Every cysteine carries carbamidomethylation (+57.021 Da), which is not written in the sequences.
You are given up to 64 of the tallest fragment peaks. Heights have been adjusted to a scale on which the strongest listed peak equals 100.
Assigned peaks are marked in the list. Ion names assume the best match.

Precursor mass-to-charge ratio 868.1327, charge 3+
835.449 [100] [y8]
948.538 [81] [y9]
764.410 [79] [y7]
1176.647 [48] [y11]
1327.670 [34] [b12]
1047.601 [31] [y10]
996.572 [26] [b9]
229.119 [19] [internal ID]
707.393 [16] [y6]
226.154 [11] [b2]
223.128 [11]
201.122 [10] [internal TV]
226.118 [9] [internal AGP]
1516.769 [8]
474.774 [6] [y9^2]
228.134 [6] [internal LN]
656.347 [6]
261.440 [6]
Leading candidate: KPTVTELNIDDTVEVIAGPFKGMK (0.90)
PTMs: none; Elemental formula: C116H192N28O37S; Calculated mass: 2601.3724 Da; Error: +1.5 ppm; Cleavages seen: 9 of 23; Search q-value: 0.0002

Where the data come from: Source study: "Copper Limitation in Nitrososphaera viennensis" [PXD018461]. Sample organism: Nitrososphaera viennensis EN76. Protease: trypsin. Tandem mass spectra were obtained on Q Exactive Plus. Charge deconvolution was applied to those fragments whose charge was readable.